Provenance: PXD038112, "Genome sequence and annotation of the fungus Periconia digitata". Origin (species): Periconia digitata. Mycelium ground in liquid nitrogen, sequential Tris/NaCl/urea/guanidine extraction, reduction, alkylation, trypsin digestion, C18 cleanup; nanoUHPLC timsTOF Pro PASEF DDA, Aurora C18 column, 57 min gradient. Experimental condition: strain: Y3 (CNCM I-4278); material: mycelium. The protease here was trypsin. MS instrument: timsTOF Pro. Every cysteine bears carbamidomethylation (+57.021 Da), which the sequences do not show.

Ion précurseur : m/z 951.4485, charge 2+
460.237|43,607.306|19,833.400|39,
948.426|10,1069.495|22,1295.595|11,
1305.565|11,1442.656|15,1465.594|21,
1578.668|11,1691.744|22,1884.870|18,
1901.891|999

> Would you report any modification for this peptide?
None.

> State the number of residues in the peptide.
Residue count: 16.

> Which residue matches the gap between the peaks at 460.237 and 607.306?
The interval measures 147.069 and matches phenylalanine (F), residue mass 147.068.

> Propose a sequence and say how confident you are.
1. PIIICNQDDPEFPTDK (0.99)

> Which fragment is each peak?
mz,ion
460.237,y4
607.306,y5
833.400,y7
948.426,y8
1069.495,b9
1295.595,b11
1305.565,y11
1442.656,b12
1465.594,y12
1578.668,y13
1691.744,y14
1901.891,prec